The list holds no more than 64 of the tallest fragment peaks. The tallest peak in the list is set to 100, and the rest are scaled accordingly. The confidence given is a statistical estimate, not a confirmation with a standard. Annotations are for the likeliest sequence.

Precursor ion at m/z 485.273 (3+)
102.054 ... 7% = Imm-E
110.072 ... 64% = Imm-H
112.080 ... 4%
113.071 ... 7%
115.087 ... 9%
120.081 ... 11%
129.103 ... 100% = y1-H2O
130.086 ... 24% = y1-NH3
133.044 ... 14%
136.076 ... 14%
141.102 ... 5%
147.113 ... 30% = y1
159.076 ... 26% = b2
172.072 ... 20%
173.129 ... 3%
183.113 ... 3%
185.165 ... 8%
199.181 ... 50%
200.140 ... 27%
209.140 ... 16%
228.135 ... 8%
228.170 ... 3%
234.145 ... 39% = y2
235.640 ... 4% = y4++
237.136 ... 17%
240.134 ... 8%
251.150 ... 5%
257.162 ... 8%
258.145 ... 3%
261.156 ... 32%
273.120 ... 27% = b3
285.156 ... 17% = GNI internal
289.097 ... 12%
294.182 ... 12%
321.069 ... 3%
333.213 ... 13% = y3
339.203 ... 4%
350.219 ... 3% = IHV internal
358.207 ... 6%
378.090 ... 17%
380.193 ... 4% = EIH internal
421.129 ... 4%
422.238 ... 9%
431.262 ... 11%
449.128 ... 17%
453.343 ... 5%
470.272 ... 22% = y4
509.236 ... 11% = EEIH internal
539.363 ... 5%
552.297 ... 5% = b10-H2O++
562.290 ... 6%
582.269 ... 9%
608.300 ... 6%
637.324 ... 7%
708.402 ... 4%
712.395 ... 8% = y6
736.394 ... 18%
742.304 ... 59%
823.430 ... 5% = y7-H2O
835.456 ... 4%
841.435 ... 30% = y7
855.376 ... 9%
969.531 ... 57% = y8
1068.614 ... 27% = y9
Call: TGNIVKEEIHVSK (0.99)
Modifications: none; Formula: C63H108N18O21; Calculated mass: 1452.7936 Da; Explained intensity: 51%; Backbone bonds with an ion: 10 of 12; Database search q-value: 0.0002; Protein: Electron transfer flavoprotein subunit alpha (TPE_1253, S5ZZM0); Residues: 180-192

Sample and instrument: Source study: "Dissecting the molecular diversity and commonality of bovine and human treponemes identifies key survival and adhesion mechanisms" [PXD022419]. Recorded for this sample: organism: Treponema pedis; material: cell pellet. Digest: trypsin. Data were collected on Q Exactive.